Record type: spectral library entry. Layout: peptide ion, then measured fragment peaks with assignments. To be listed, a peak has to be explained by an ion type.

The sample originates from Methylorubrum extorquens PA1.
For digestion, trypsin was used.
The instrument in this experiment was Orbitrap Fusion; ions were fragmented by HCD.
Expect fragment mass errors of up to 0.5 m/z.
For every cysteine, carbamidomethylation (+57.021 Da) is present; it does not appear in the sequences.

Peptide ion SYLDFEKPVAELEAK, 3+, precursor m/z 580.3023
120.11	19	imm(F)
136.18	11	imm(Y)
218.23	15	y2
223.12	100	a2
251.01	32	b2
329.20	13	y3-H2O or y9³⁺
364.19	5	b3
428.78	6	y8²⁺
460.17	12	y4
492.75	10	y9²⁺
557.43	6	y10²⁺
589.33	9	y5
631.19	10	y11²⁺ or b11-H2O²⁺
660.47	11	y6
745.14	56	y13²⁺
826.65	5	y14²⁺
856.49	50	y8
857.63	20	y8 13C
984.53	5	y9
Confidence in the match: 99%

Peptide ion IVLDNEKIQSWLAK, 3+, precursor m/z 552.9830
129.22	35	y1-H2O
147.17	19	y1
159.08	8	imm(W)
185.01	75	a2
200.16	7	y2-H2O
213.18	21	b2
218.15	12	y2
331.19	8	y3
608.91	25	y10²⁺
666.52	31	y11²⁺
723.14	100	y12²⁺
732.42	12	y6
733.45	5	y6 13C
772.73	23	y13²⁺
845.46	17	y7
Confidence in the match: 99%

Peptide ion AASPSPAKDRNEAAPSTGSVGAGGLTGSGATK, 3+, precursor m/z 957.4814
248.16	24	y2
612.84	43	b12²⁺
648.38	25	b13²⁺
683.73	42	b14²⁺
710.30	17	b8
732.52	31	b15²⁺
734.46	24	y8
752.67	60	y18²⁺
764.01	40	y25³⁺
788.40	29	y19²⁺
825.40	21	b9
854.91	14	b18²⁺
881.30	99	y29³⁺
919.61	27	y11
948.00	66	b20²⁺
951.74	49	p-H2O³⁺
976.56	100	y12 or b21²⁺
1023.89	24	y23²⁺
1075.64	30	y13
1144.93	16	y25²⁺
1229.21	37	y27²⁺
1321.65	31	y29²⁺
1366.82	35	b14
Confidence in the match: 99%

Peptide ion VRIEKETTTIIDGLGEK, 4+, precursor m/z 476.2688
147.16	18	y1
167.11	8	y3²⁺
256.16	15	b2
309.86	6	y6²⁺
333.20	50	y3
366.23	11	y7²⁺
378.25	6	b6²⁺
446.22	11	y4
498.33	54	b4
499.38	17	b4 13C
503.15	76	y5
504.18	26	y5 13C
511.93	82	y14³⁺
520.92	40	b9-H2O²⁺
529.89	19	b9²⁺
577.57	47	b10-H2O²⁺
586.52	19	b10²⁺
600.33	20	y6-H2O
618.38	100	y6
619.39	36	y6 13C
731.42	39	y7
732.45	14	y7 13C
755.52	10	b6
838.57	8	b7-H2O
856.59	16	b7
1040.68	5	b9-H2O
Confidence in the match: 99%

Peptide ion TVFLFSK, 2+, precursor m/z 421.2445
120.11	12	imm(F)
129.21	13	y1-H2O
147.20	6	y1
173.12	100	a2
201.05	14	b2
216.09	4	y2-H2O
234.07	17	y2
348.09	2	b3
363.12	6	y3-H2O
381.08	21	y3
382.21	2	y3 13C
494.40	8	y4
495.36	3	y4 13C
641.39	20	y5
642.34	6	y5 13C
Confidence in the match: 99%